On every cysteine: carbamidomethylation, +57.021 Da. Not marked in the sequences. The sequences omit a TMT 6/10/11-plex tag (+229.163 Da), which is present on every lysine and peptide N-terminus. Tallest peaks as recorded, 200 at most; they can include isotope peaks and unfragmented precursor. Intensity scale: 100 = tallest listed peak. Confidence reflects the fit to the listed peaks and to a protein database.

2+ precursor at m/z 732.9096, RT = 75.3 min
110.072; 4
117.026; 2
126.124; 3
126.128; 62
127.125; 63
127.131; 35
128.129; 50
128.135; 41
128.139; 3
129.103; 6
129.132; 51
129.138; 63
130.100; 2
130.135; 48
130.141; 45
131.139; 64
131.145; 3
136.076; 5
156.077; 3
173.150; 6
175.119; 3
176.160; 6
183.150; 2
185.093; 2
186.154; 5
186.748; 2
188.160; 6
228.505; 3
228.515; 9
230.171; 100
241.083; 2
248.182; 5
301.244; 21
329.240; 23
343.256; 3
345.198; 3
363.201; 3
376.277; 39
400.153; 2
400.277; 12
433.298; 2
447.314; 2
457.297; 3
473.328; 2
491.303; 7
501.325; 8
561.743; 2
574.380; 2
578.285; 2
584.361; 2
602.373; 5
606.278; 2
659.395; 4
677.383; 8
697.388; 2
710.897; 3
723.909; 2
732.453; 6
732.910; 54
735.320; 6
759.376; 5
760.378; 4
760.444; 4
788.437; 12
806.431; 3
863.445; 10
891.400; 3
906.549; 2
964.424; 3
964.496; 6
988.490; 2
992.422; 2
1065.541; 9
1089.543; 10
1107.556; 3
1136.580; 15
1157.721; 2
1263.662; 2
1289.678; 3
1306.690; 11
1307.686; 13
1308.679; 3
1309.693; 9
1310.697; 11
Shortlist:
#1 VATTGEWDK | high
Mods: only the fixed ones; Chemical formula: C60[13C]8H107N13[15N]2O20; Monoisotopic mass: 1463.8026 Da; Precursor mass error: +1.4 ppm; Intensity explained: 82%; Bonds covered: 8 of 8; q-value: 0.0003; Protein: Pyruvate decarboxylase isozyme 1 (PDC1, P06169); Protein positions: 512-520; Order not shown by the fragments: none
Peaks accounted for:
tag reporter	126.124
tag reporter	126.128
tag reporter	127.125
tag reporter	127.131
tag reporter	128.129
tag reporter	128.135
tag reporter	128.139
tag reporter	129.132
tag reporter	129.138
tag reporter	130.135
tag reporter	130.141
tag reporter	131.139
tag reporter	131.145
whole tag	230.171
a1	301.244
b1	329.240
y1	376.277
b2	400.277
a3	473.328
y2	491.303
b3	501.325
a4	574.380
b4-H2O	584.361
b4	602.373
b5	659.395
y3	677.383
p-H2O²⁺	723.909
p²⁺	732.910
a6	760.444
b6	788.437
y4	806.431
y5	863.445
y6	964.496
y7	1065.541
b8	1089.543
y8	1136.580

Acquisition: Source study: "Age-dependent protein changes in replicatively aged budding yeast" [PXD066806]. The sample originates from Saccharomyces cerevisiae. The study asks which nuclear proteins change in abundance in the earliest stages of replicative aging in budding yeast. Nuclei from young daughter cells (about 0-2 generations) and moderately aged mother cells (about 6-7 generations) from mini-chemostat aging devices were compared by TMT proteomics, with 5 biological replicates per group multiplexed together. Sample details: strain: BY4743 (diploid); material: isolated nuclei. Cleavage enzyme: trypsin. Data acquired on Q Exactive.